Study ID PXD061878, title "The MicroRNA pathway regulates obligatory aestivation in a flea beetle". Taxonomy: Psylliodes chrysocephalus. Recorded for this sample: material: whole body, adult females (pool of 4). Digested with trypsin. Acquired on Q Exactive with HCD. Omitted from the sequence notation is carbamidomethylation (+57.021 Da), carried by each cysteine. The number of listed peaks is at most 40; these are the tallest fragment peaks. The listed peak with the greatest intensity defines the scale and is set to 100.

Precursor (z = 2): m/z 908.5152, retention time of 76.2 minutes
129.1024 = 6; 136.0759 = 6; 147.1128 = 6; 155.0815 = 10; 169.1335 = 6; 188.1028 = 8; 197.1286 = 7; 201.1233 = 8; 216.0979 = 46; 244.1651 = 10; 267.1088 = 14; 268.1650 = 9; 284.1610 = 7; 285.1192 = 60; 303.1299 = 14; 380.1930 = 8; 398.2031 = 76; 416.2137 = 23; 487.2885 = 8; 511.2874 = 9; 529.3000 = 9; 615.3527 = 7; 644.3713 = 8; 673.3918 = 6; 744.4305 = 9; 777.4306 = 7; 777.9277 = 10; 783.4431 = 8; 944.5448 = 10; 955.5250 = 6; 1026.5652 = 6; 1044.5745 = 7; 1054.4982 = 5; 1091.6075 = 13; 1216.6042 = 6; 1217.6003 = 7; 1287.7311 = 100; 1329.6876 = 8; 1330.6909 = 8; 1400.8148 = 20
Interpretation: NTSILPVFSLASVTAAPK (0.99)
Modifications: none | Calculated mass: 1815.0142 Da | Mass error: +0.9 ppm | Matched intensity: 78% | Protein's organism: Psylliodes chrysocephalus | Termini: one end was not made by the enzyme | Residues whose order the peaks leave open: N1-T2, P6-V7, S9-L10, S12-V13, T14-A16
Fragment annotation:
y1-H2O 129.1024
y1 147.1128
internal PV-CO 169.1335
a2 188.1028
internal PV 197.1286
internal SI 201.1233
b2 216.0979
y2 244.1651
b3-H2O 285.1192
b3 303.1299
b4-H2O 398.2031
b4 416.2137
y5 487.2885
b5-H2O 511.2874
b5 529.3000
internal PVFSLA 615.3527
y13^2 644.3713
y7 673.3918
y8 744.4305
y10 944.5448
y11 1091.6075
y13 1287.7311
y14 1400.8148